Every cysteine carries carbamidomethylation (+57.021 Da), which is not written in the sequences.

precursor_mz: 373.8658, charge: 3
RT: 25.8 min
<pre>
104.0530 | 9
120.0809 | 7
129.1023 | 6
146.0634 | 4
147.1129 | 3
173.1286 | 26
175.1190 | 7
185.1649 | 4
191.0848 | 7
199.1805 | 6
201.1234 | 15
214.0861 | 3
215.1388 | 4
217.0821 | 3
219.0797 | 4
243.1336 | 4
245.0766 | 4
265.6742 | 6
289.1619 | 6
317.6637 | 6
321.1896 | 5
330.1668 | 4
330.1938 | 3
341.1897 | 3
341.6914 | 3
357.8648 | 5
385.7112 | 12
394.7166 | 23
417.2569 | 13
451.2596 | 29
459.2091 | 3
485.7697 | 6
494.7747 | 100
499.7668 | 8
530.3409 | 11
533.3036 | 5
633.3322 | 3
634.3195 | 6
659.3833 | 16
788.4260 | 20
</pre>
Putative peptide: MSLEEIKNR
Estimated confidence: 99%
Not ruled out: none found
Modifications: none
Molecular formula: C46H82N14O16S
Monoisotopic mass: 1118.5754 Da
Precursor error: +0.2 ppm
Matched intensity: 81%
Backbone bonds with an ion: 8 of 8
Neutral mass: 1118.576 Da
Explained peaks:
175.12  y1
289.16  y2
417.26  y3
530.34  y4
265.67  y4++
659.38  y5
330.19  y5++
788.43  y6
394.72  y6++
451.26  y7++
494.77  y8++
219.08  b2
321.19  y5-H2O++
385.71  y6-H2O++
485.77  y8-H2O++
191.08  a2
173.13  internal SL-CO
201.12  internal SL
215.14  internal LE-CO
243.13  internal LE
330.17  internal SLE
459.21  internal SLEE
104.05  imm M

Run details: Sample conditions: run type: standard. The technique used to fragment the peptides was HCD. These are synthetic peptides, not a digest.